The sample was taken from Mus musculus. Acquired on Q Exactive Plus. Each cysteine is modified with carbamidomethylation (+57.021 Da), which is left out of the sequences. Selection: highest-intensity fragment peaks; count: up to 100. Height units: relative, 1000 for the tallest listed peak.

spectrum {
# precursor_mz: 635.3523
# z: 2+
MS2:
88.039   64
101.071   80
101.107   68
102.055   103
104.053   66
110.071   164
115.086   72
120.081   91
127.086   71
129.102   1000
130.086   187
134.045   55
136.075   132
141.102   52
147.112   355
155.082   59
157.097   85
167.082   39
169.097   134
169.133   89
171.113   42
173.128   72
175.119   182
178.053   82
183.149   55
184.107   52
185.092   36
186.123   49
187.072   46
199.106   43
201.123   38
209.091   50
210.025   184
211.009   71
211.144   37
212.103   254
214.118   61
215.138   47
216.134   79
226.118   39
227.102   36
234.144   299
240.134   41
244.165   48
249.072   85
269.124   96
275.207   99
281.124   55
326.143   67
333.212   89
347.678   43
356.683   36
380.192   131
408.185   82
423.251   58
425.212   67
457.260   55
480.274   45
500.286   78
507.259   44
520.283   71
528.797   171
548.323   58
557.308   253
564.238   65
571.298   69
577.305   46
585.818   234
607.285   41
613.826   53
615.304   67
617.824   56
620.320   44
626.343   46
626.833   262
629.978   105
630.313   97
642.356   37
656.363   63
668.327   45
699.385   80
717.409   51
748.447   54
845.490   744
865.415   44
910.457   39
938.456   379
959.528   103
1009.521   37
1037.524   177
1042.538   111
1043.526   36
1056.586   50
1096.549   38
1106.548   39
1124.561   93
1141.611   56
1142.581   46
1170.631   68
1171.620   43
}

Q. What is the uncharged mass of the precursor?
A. Neutral mass = 2 × (m/z − 1.00728) = 1268.690 Da.

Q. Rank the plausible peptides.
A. VGGPNPLSCLKK (99%)

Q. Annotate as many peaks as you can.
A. 101.107 [immonium K], 127.086 [int GP-CO], 129.102 [a2], 130.086 [y1-NH3], 147.112 [y1], 155.082 [int GP], 157.097 [b2], 173.128 [int LS-CO], 183.149 [int PL-CO], 184.107 [int PN-CO], 186.123 [a3], 201.123 [int LS], 211.144 [int PL], 212.103 [int PN], 214.118 [b3], 269.124 [int GPN], 275.207 [y2], 326.143 [int GGPN], 408.185 [b5-NH3], 423.251 [y7++], 425.212 [b5], 480.274 [y8++], 520.283 [y9-NH3++], 528.797 [y9++], 548.323 [y4], 557.308 [y10++], 571.298 [int PLSCL], 577.305 [y11-NH3++], 585.818 [y11++], 626.343 [precursor-H2O++], 626.833 [precursor-NH3++], 699.385 [int PLSCLK], 845.490 [y7], 959.528 [y8], 1056.586 [y9], 1170.631 [y11], 1171.620 [y11 iso1]

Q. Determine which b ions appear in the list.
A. b2, b3 and b5.

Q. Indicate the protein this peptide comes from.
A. rRNA-processing protein UTP23 homolog (Utp23, Q9CX11), residues 200 to 211.